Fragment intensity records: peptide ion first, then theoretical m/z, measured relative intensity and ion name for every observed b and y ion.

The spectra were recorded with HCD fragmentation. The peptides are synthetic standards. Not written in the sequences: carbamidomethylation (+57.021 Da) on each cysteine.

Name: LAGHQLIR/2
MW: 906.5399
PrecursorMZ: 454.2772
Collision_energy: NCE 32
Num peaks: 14
175.119 100 y1+
185.128 12 b2+
242.150 7 b3+
288.203 12 y2+
333.706 50 y5++
362.217 37 y6++
397.735 44 y7++
401.287 24 y3+
507.267 12 b5+
529.346 74 y4+
620.352 6 b6+
666.405 13 y5+
723.426 64 y6+
794.463 33 y7+

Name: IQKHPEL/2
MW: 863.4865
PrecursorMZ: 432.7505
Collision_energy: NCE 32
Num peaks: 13
132.102 8 y1+
242.150 23 b2+
261.145 6 y2+
302.682 2 b5++
358.197 100 y3+
367.203 33 b6++
370.245 4 b3+
376.208 37 y6++
495.256 32 y4+
507.304 7 b4+
623.351 38 y5+
733.399 23 b6+
751.410 46 y6+

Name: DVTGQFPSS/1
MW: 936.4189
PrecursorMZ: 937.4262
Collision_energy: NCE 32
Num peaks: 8
193.082 6 y2+
215.103 25 b2+
290.135 100 y3+
316.150 32 b3+
373.172 17 b4+
437.203 58 y4+
501.230 40 b5+
648.299 38 b6+

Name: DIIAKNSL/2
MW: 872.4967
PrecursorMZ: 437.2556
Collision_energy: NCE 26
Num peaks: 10
132.102 5 y1+
219.134 2 y2+
229.118 47 b2+
323.200 17 y6++
333.177 5 y3+
342.202 5 b3+
461.272 21 y4+
532.309 66 y5+
645.393 100 y6+
742.409 3 b7+